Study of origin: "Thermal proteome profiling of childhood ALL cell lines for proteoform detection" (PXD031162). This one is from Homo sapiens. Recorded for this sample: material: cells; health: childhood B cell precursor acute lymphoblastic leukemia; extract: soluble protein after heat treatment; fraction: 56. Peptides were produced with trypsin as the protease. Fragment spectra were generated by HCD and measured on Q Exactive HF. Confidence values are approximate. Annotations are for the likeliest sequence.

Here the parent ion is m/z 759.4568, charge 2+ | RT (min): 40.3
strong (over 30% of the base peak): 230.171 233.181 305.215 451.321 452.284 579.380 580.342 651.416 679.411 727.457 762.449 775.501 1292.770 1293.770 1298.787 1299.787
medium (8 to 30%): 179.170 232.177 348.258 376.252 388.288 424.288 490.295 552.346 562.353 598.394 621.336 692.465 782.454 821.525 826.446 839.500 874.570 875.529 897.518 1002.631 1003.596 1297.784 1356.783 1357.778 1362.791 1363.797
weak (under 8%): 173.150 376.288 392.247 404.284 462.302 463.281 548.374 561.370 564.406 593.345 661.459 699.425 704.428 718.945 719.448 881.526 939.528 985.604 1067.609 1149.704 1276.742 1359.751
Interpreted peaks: 727.457 = precursor-CH4SO(2+), 451.321 = y1, 580.342 = b2, 452.284 = b1, 305.215 = intact tag, 679.411 = b3, 775.501 = y4-CH4SO, 651.416 = a3, 579.380 = y2, 762.449 = b4-CH4SO, 424.288 = a1, 692.465 = y3, 875.529 = b5-CH4SO, 826.446 = b4, 874.570 = y5-CH4SO, 1003.596 = b6-CH4SO, 1002.631 = y6-CH4SO, 562.353 = y2-NH3, 552.346 = a2, 839.500 = y4, 939.528 = b5, 561.370 = y2-H2O
Sequence: (tmtpro)-FQVM(ox)IQK(tmtpro) (confidence 0.99)
Modified residues: a TMTpro tag on the N-terminus, oxidation on M4 and a TMTpro tag on K7; Molecular formula: C57[13C]14H118N12[15N]4O17S; From protein: Trafficking protein particle complex subunit 6B (TRAPPC6B, Q86SZ2); Protein's organism: Homo sapiens; Residues whose order the peaks leave open: none